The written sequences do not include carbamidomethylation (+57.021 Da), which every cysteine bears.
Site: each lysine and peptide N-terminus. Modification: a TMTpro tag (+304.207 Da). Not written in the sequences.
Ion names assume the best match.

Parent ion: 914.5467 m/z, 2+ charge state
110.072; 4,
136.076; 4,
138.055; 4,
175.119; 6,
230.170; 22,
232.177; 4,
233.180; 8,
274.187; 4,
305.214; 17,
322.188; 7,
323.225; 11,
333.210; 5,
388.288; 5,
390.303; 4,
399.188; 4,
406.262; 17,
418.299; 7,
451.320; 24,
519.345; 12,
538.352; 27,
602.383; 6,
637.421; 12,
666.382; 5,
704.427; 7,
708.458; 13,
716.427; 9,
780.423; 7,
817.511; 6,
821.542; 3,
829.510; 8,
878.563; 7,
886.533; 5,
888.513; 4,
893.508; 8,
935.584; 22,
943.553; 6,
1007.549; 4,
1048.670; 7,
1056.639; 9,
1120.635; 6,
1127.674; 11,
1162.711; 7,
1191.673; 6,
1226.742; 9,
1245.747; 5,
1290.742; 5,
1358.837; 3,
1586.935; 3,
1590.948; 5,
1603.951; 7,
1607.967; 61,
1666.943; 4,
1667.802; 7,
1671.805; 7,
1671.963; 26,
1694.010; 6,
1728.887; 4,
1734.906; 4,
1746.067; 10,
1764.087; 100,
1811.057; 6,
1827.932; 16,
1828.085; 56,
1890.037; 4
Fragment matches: 1828.085 [precursor]; 538.352 [y2]; 451.320 [y1]; 935.584 [y7]; 406.262 [b1]; 305.214 [intact tag]; 708.458 [y4]; 637.421 [y3]; 519.345 [b2]; 1127.674 [b9-CH4SO]; 1056.639 [b8-CH4SO]; 716.427 [b4-CH4SO]; 1226.742 [b10-CH4SO]; 829.510 [b5-CH4SO]; 893.508 [b5]; 878.563 [y6]; 1048.670 [y8]; 780.423 [b4]; 1162.711 [y9]; 1120.635 [b8]; 602.383 [b3-CH4SO]; 1191.673 [b9]; 943.553 [b7-CH4SO]; 1245.747 [y10-CH4SO]; 666.382 [b3]; 1290.742 [b10]; 886.533 [b6-CH4SO]; 1007.549 [b7]; 1358.837 [y11-CH4SO]; 821.542 [y5]
Proposed peptide: TLM[+15.9949]NLGGLAVSK - 0.99
Elemental formula: C68[13C]14H144N16[15N]4O23S
Bonds covered: 11 of 11
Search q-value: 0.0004
Protein: Transgelin (TAGLN2, A0A9F2R9M1)
Residues the ladder does not order: none

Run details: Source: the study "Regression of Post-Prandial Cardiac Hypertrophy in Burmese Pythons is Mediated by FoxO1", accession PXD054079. Sample: Python bivittatus. Conditions of this sample: material: heart ventricle tissue; mixed: pooled feeding timepoints (TMT multiplex). The protease here was trypsin. The mass spectrometer used for acquisition was Q Exactive HF-X. Fragment m/z values are singly charged equivalents where a charge could be assigned, and as recorded otherwise.